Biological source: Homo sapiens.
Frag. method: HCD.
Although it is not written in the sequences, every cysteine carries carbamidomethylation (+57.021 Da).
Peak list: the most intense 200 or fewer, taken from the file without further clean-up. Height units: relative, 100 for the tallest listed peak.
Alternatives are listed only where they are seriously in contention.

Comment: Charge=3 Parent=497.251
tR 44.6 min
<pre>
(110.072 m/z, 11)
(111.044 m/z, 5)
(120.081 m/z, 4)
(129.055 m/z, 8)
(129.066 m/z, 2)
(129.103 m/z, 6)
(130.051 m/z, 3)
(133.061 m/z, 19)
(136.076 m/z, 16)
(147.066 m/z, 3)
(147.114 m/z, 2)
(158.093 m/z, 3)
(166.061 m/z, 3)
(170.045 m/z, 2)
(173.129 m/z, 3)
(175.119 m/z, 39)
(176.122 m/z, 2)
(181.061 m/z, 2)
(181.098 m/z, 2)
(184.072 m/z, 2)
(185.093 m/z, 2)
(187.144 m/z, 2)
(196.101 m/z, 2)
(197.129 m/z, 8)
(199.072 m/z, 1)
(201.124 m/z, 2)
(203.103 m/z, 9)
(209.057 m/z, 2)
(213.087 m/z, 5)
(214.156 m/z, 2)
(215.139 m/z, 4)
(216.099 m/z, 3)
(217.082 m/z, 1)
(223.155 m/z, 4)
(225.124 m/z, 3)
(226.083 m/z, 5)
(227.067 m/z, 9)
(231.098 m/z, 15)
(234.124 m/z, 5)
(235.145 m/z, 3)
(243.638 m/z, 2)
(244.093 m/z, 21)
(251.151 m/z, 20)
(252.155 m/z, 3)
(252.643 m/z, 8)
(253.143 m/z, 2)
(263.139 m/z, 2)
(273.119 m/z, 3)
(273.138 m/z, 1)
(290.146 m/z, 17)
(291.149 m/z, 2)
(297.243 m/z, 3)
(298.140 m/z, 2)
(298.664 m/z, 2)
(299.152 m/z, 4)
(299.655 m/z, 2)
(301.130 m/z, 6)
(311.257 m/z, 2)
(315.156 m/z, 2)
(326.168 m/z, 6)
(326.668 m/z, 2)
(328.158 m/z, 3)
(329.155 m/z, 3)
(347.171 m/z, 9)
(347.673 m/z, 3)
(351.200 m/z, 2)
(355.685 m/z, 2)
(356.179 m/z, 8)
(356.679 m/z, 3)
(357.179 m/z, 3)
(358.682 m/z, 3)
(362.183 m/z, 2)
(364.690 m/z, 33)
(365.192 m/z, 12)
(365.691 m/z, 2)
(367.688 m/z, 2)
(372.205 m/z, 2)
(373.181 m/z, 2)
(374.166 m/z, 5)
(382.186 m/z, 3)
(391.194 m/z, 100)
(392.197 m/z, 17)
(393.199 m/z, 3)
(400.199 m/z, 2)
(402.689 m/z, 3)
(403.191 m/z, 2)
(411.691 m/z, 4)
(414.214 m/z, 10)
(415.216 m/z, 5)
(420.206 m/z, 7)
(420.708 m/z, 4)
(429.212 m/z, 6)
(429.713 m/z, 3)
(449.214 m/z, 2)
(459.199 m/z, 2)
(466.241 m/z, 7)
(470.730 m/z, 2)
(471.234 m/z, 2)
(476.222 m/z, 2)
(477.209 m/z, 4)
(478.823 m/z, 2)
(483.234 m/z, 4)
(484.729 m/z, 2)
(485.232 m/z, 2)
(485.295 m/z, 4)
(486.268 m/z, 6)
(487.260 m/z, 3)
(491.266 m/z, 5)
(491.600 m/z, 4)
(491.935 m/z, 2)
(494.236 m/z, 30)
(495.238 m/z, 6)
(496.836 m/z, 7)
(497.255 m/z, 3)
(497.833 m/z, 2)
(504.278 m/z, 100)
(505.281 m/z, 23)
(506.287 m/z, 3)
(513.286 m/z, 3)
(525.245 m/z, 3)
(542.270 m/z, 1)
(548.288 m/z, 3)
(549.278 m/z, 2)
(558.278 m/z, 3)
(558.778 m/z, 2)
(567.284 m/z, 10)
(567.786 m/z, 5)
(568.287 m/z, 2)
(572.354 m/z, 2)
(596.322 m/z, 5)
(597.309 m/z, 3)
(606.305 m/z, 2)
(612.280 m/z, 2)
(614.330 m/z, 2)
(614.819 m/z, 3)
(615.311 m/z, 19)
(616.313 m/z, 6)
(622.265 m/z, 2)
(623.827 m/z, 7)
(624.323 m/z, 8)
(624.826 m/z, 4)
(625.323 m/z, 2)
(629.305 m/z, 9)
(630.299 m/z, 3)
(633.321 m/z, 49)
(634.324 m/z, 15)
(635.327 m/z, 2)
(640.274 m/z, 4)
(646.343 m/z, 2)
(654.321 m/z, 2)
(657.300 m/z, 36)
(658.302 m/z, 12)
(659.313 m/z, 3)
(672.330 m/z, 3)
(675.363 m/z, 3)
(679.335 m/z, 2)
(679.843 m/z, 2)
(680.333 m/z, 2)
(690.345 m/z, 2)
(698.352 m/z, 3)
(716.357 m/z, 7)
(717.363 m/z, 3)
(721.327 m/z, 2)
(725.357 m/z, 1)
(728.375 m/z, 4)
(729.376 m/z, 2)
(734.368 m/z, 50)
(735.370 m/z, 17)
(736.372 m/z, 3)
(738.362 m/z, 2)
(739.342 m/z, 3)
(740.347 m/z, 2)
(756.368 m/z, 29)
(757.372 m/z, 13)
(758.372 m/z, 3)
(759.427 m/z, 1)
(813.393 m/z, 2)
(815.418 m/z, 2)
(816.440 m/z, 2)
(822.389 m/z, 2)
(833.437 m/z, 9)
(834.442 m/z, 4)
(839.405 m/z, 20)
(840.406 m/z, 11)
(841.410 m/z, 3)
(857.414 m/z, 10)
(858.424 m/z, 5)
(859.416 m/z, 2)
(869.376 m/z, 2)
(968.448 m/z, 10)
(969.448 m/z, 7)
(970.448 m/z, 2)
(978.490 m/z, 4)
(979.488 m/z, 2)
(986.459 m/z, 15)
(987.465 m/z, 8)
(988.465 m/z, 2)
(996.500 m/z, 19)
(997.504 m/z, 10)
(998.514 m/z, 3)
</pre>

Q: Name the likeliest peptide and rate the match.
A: DQLHYVTELTDR (confidence 99%)

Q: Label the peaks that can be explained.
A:
immonium H: 110.072
immonium Y: 136.076
y1-NH3: 158.093
internal VT-CO: 173.129
y1: 175.119
y1 M+1: 176.122
internal LT-CO: 187.144
y3 2+: 196.101
internal LT-H2O: 197.129
internal TD-H2O: 199.072
internal VT: 201.124
internal TE-CO: 203.103
internal TE-H2O: 213.087
internal LT: 215.139
a2: 216.099
internal TD: 217.082
internal LH-CO: 223.155
b2-H2O: 226.083
b2-NH3: 227.067
internal TE: 231.098
internal YV-CO: 235.145
y4-H2O 2+: 243.638
b2: 244.093
internal LH: 251.151
internal LH M+1: 252.155
y4 2+: 252.643
y4 2+ M+1: 253.143
internal YV: 263.139
y2-NH3: 273.119
y2: 290.146
y2 M+1: 291.149
internal HY: 301.130
b5 2+: 329.155
y6-H2O 2+: 358.682
y6 2+: 367.688
y3-H2O: 373.181
y3-NH3: 374.166
y3: 391.194
y3 M+1: 392.197
y3 M+2: 393.199
internal HYV: 400.199
internal LHY: 414.214
internal LHY M+1: 415.216
b7-H2O 2+: 420.206
b7-H2O 2+ M+1: 420.708
b7 2+: 429.212
b7 2+ M+1: 429.713
a4: 466.241
b4-H2O: 476.222
b4-NH3: 477.209
b8-H2O 2+: 484.729
b8-H2O 2+ M+1: 485.232
y4-H2O: 486.268
b4: 494.236
b4 M+1: 495.238
y4: 504.278
y4 M+1: 505.281
y4 M+2: 506.287
internal LHYV: 513.286
internal QLHY: 542.270
y9-H2O 2+: 558.278
y9-H2O 2+ M+1: 558.778
y9 2+: 567.284
y9 2+ M+1: 567.786
y9 2+ M+2: 568.287
y10-H2O 2+: 614.819
y5-H2O: 615.311
y5-H2O M+1: 616.313
y10 2+: 623.827
y10 2+ M+1: 624.323
y10 2+ M+2: 624.826
y10 2+ M+3: 625.323
a5: 629.305
y5: 633.321
y5 M+1: 634.324
y5 M+2: 635.327
b5-NH3: 640.274
b5: 657.300
b5 M+1: 658.302
y6-H2O: 716.357
y6-H2O M+1: 717.363
a6: 728.375
a6 M+1: 729.376
y6: 734.368
y6 M+1: 735.370
y6 M+2: 736.372
b6-H2O: 738.362
b6-NH3: 739.342
b6-NH3 M+1: 740.347
b6: 756.368
b6 M+1: 757.372
b6 M+2: 758.372
y7: 833.437
y7 M+1: 834.442
b7-H2O: 839.405
b7-H2O M+1: 840.406
b7-H2O M+2: 841.410
b7: 857.414
b7 M+1: 858.424
b8-H2O: 968.448
b8-H2O M+1: 969.448
b8-H2O M+2: 970.448
y8-H2O: 978.490
y8-H2O M+1: 979.488
b8: 986.459
b8 M+1: 987.465
b8 M+2: 988.465
y8: 996.500
y8 M+1: 997.504
y8 M+2: 998.514

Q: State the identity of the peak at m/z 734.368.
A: The signal at m/z 734.368 corresponds to y6, namely the last 6 residues (TELTDR), charge 1+.

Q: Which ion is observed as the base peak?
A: The ion observed at m/z 391.194 is y3. It represents the last 3 residues (TDR), charge 1+.

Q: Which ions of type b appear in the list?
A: b2, b4, b5, b6, b7 and b8.

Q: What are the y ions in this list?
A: y1, y2, y3, y4, y5, y6, y7, y8, y9 and y10.